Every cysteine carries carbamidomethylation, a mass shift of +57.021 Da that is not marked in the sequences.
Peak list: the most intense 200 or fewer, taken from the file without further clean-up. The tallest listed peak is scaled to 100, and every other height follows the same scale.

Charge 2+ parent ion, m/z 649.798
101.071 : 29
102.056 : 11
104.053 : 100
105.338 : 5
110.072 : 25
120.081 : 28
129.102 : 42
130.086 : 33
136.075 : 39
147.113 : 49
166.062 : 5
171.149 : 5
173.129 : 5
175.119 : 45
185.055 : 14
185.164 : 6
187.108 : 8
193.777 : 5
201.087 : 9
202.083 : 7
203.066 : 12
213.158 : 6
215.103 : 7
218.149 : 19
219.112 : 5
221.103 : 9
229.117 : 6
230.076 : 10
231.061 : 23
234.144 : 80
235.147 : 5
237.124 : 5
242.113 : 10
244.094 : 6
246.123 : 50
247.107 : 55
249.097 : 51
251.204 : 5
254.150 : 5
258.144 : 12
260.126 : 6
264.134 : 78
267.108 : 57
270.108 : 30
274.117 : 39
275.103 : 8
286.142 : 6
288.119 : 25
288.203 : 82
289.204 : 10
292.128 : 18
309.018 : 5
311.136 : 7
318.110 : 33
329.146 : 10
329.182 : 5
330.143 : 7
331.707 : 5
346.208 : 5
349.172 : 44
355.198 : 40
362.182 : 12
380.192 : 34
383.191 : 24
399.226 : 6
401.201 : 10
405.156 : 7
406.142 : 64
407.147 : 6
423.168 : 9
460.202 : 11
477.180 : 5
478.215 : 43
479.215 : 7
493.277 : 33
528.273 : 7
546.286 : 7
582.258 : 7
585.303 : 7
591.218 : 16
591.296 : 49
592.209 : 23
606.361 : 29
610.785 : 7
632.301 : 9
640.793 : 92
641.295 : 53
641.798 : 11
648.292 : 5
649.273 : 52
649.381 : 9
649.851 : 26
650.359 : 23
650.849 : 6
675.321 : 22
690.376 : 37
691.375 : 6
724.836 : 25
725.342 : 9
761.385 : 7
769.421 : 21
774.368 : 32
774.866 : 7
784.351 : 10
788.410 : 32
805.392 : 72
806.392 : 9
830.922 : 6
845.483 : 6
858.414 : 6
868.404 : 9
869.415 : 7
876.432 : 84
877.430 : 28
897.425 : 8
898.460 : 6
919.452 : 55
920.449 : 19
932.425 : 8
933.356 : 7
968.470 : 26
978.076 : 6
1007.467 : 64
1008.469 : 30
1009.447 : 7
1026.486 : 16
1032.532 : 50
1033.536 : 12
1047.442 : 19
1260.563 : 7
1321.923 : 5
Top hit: QYMADVLEDSK [secure]
Modified residues: none | Chemical formula: C55H87N13O21S | Matched intensity: 50% | Bonds covered: 9 of 10 | From protein: V-type proton ATPase subunit C 1 (ATP6V1C1, P21283) | Location: 74-84 | Species: Homo sapiens
Peak identities:
- 101.071: a1
- 102.056: immonium E
- 104.053: immonium M
- 129.102: y1-H2O
- 130.086: y1-NH3
- 136.075: immonium Y
- 147.113: y1
- 185.055: internal-DS-H2O
- 185.164: internal-VL-CO
- 187.108: internal-DV-CO
- 203.066: internal-DS
- 213.158: internal-VL
- 215.103: internal-DV
- 234.144: y2
- 235.147: y2 isotope
- 264.134: a2
- 274.117: b2-H2O
- 275.103: b2-NH3
- 292.128: b2
- 318.110: internal-MAD
- 349.172: y3
- 399.226: internal-ADVL
- 405.156: b3-H2O
- 406.142: b3-NH3
- 407.147: b3-NH3 isotope
- 423.168: b3
- 460.202: y4-H2O
- 477.180: b4-NH3
- 478.215: y4
- 479.215: y4 isotope
- 591.218: b5-H2O
- 591.296: y5
- 592.209: b5-NH3
- 640.793: p-H2O²⁺
- 641.295: p-H2O²⁺ isotope
- 641.798: p-H2O²⁺ 2nd isotope
- 690.376: y6
- 691.375: y6 isotope
- 805.392: y7
- 806.392: y7 isotope
- 858.414: y8-H2O
- 876.432: y8
- 877.430: y8 isotope
- 932.425: b8-H2O
- 1007.467: y9
- 1008.469: y9 isotope
- 1047.442: b9-H2O

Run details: The biological material was derived from Homo sapiens. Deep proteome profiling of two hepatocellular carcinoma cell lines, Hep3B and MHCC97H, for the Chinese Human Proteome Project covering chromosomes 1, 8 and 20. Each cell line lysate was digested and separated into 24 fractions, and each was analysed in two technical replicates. MS2 fragmentation method: HCD.